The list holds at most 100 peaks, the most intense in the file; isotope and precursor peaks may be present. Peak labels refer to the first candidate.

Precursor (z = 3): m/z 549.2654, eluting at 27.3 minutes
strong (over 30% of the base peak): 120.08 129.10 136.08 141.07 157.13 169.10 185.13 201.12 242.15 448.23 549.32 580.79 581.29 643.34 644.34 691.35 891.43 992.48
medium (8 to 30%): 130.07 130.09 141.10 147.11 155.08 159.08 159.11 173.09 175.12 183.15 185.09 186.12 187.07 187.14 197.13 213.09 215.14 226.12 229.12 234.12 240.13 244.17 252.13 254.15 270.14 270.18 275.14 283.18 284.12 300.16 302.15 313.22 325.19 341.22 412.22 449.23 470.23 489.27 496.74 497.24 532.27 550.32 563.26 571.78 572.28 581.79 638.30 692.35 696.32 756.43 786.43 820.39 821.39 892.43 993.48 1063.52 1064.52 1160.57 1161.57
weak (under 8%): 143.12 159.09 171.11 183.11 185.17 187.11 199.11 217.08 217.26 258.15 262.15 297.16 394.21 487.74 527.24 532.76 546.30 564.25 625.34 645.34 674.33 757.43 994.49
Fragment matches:
a2 159.08
imm(W) 159.09
y1 175.12
b2 187.07
PAT-18 internal 252.13
y2 262.15
PAT internal 270.14
ADP internal 284.12
b3 300.16
y3 448.23
y3 M+1 449.23
y8-18^2+ 487.74
y8^2+ 496.74
y8^2+ M+1 497.24
y9^2+ 532.27
y9^2+ M+1 532.76
y4 563.26
y10-18^2+ 571.78
y10-18^2+ M+1 572.28
y10^2+ 580.79
y10^2+ M+1 581.29
y10^2+ M+2 581.79
y11^2+ 638.30
y5-17 674.33
y5 691.35
y5 M+1 692.35
y6 820.39
y6 M+1 821.39
y7 891.43
y7 M+1 892.43
y8 992.48
y8 M+1 993.48
y8 M+2 994.49
y9 1063.52
y9 M+1 1064.52
y10 1160.57
y10 M+1 1161.57
Suggested sequence: ADLADPATAEKDWSR
Probability: 0.99
Modifications: none | Calculated mass: 1644.7744 Da | Mass error: +0.0 ppm | Bond coverage: 13 of 14 | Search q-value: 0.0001 | Precursor neutral mass: 1644.774 Da

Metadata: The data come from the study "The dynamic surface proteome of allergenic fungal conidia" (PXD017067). Recorded for this sample: organism: Alternaria alternata; material: resting conidia. The proteins underwent trypsin digestion. The peptides were measured on Q Exactive.